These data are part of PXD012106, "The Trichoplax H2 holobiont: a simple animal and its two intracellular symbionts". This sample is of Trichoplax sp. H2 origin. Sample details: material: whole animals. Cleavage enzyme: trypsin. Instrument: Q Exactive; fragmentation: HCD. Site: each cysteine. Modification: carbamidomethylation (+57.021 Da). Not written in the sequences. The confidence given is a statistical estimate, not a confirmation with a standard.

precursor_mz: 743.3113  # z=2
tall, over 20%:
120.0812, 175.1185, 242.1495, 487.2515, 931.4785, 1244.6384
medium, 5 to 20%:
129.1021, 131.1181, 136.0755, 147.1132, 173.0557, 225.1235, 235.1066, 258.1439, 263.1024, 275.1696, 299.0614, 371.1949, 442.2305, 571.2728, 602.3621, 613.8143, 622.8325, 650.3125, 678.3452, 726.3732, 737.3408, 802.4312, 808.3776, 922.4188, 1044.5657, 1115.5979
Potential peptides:
1. GDFDENASYPDQK (99%)
Modifications: none
Molecular formula: C63H88N16O26
Observed mass: 1484.608 Da
Stretches of unproven order: G1-D2, F3-E5, P10-D11
Fragment matches:
* 120.0812 = imm. F
* 129.1021 = y1-H2O+
* 136.0755 = imm. Y
* 147.1132 = y1+
* 173.0557 = b2+
* 235.1066 = internal DF-CO
* 258.1439 = y2-NH3+
* 263.1024 = internal DF
* 275.1696 = y2+
* 487.2515 = y4+
* 650.3125 = y5+
* 737.3408 = y6+
* 808.3776 = y7+
* 922.4188 = y8+